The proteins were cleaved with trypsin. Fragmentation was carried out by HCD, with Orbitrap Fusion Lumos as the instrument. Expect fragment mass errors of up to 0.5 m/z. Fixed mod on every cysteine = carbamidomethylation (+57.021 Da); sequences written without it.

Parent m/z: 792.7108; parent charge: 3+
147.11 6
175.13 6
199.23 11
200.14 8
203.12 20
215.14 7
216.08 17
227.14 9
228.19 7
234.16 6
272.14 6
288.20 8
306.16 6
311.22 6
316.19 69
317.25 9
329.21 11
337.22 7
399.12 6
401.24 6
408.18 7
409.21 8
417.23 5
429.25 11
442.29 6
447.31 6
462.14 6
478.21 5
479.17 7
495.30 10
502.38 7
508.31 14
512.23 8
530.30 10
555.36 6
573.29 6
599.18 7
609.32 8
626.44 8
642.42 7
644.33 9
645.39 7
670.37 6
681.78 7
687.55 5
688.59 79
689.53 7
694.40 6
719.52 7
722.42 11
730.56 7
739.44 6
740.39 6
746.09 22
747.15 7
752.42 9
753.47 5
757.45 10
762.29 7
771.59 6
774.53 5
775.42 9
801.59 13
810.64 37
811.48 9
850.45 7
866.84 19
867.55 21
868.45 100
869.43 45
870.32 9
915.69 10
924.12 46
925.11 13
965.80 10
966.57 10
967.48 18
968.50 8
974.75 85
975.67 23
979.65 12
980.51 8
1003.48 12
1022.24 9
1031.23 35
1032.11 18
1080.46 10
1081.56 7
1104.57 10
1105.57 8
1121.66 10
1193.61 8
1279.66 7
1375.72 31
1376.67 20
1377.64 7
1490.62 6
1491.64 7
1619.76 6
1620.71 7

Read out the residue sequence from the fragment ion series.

A precursor at m/z 792.7108 with charge 3+ means a neutral mass of 2375.111 Da.

y-ion ladder, read starting at the C-terminus, from H2O plus a proton (19.018):
y1 147.11: +128.09 = K/Q
y2 234.16: +87.05 = S
y4 408.18: +174.02 = maybe S + S
y5 495.30: +87.12 = S
y6 642.42: +147.12 = F
y8 868.45: +226.03 = a gap (could be E + P, or L/I + L/I, in either order)
y9 967.48: +99.03 = V
y10 1104.57: +137.09 = H
y ion 1375.72: +271.15 = a gap (could be D + R, in either order)
y ion 1490.62: +114.90 = D
y ion 1619.76: +129.14 = E
Interval from the last y ion to the full peptide (MH+): 756.36 = residues left unassigned

b series (read from the N-terminus; start 1.007, a proton):
b2 203.12: +202.11 = a gap (could be A + M, or D + S, or T + T, in either order)
b3 316.19: +113.07 = L/I
b4 429.25: +113.06 = L/I
b5 530.30: +101.05 = T
b6 644.33: +114.03 = N
b7 757.45: +113.12 = L/I

These singly charged ions give only part of the sequence: <202.11>LLTNLED<271.15>HV<226.03>FS<174.02>S(K/Q). Leu and Ile weigh the same, so both are written L.

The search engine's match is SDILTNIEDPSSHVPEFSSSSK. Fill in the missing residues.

Gap 202.11 -> SD (202.059)
Gap 271.15 -> PSS (271.117)
Gap 226.03 -> PE (226.095)
Gap 174.02 -> SS (174.064)
Total: 2375.113 Da calculated, 2375.111 Da from the precursor.

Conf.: firm
Marked peaks: y1 = 147.11 | y2 = 234.16 | y4 = 408.18 | y5 = 495.30 | y6 = 642.42 | y8 = 868.45 | y9 = 967.48 | y10 = 1104.57 | y13 = 1375.72 | y13 2+ = 688.59 | y14 = 1490.62 | y15 = 1619.76 | y15 2+ = 810.64 | y16 2+ = 866.84 | y17 2+ = 924.12 | y18 2+ = 974.75 | y19 2+ = 1031.23 | b2 = 203.12 | b3 = 316.19 | b4 = 429.25 | b5 = 530.30 | b6 = 644.33 | b7 = 757.45 | y2-H2O = 216.08 | y5-NH3 = 478.21 | y8-H2O = 850.45 | y15-H2O 2+ = 801.59 | y19-H2O 2+ = 1022.24 | b5-H2O = 512.23 | b6-H2O = 626.44 | b7-H2O = 739.44 | b10-H2O = 1080.46 | a2 = 175.13 | a3 = 288.20 | a4 = 401.24 | y14 2+ or b14-H2O 2+ = 746.09 | y8 M+1 = 869.43 | y9 M+1 = 968.50 | y10 M+1 = 1105.57 | y13 M+1 = 1376.67 | y15 M+1 = 1620.71